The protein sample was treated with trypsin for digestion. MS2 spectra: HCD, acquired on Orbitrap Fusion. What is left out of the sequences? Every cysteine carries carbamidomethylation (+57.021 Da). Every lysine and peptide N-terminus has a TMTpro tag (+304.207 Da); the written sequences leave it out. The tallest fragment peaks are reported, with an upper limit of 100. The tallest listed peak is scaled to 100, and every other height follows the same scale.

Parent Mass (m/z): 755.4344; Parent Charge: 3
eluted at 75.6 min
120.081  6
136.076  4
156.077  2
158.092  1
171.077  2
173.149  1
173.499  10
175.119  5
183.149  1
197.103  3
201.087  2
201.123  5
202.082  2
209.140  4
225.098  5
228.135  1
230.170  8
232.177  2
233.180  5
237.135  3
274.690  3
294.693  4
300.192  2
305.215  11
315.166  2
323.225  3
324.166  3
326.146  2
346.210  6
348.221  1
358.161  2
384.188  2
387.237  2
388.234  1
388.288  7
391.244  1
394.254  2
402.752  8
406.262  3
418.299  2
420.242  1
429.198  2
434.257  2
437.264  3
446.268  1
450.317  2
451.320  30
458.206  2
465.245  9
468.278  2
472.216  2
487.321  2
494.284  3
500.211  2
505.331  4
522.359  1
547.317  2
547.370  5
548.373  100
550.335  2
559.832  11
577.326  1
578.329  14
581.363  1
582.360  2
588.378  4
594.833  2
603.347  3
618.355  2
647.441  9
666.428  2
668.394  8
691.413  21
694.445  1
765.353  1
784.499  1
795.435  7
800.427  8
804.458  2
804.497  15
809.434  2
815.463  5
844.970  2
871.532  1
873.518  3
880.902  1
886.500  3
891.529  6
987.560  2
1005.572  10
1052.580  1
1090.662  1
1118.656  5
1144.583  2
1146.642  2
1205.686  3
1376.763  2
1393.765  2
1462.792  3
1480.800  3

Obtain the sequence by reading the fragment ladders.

Charge 3+ and m/z 755.4344 put the neutral mass of the precursor at 2263.281 Da.

The y-ion series, read from the C-terminus, with a start of 19.018 (water plus a proton):
y1 451.320: +432.302 = K(+304.21)
y2 548.373: +97.053 = P
y3 647.441: +99.068 = V
y4 784.499: +137.058 = H
y5 871.532: +87.033 = S
y(n) 1146.642: +275.110 = possibly F + Q, or M(+15.99) + Q
Mass difference, last y ion to MH+: 1117.65 = a gap that this step does not resolve

With a proton (1.007) as the starting point, the b ladder from the N-terminus reads:
b1 465.245: +464.238 = C(+57.02) with the terminal +304.21
b2 578.329: +113.084 = L/I
b3 691.413: +113.084 = L/I
b4 804.497: +113.084 = L/I
b5 891.529: +87.032 = S
b6 1005.572: +114.043 = N
b7 1118.656: +113.084 = L/I
b8 1205.686: +87.030 = S
b10 1393.765: +188.079 = possibly G + M, or S + T
b11 1480.800: +87.035 = S

From these steps alone: CLLLSNLS<188.079>SHVPK. Each L may be isoleucine.

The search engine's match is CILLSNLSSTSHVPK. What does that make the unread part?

- ST: calculated 188.080, observed 188.079
Its calculated mass is 2263.286 Da, and the precursor gives 2263.281.

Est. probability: 99%
Annotated peaks: [(197.103, "internal-SH-28"), (201.123, "internal-LS"), (202.082, "internal-SN"), (209.140, "internal-HV-28"), (225.098, "internal-SH"), (228.135, "internal-NL"), (237.135, "internal-HV"), (274.690, "y2^2"), (305.215, "tag ion"), (315.166, "internal-LSN"), (324.166, "internal-SHV"), (326.146, "internal-TSH"), (451.320, "y1"), (465.245, "b1"), (548.373, "y2"), (550.335, "a2"), (578.329, "b2"), (647.441, "y3"), (691.413, "b3"), (784.499, "y4"), (800.427, "b12-18^2"), (804.497, "b4"), (809.434, "b12^2"), (871.532, "y5"), (873.518, "b5-18"), (891.529, "b5"), (987.560, "b6-18"), (1005.572, "b6"), (1090.662, "a7"), (1118.656, "b7"), (1146.642, "y8"), (1205.686, "b8"), (1393.765, "b10"), (1462.792, "b11-18"), (1480.800, "b11")]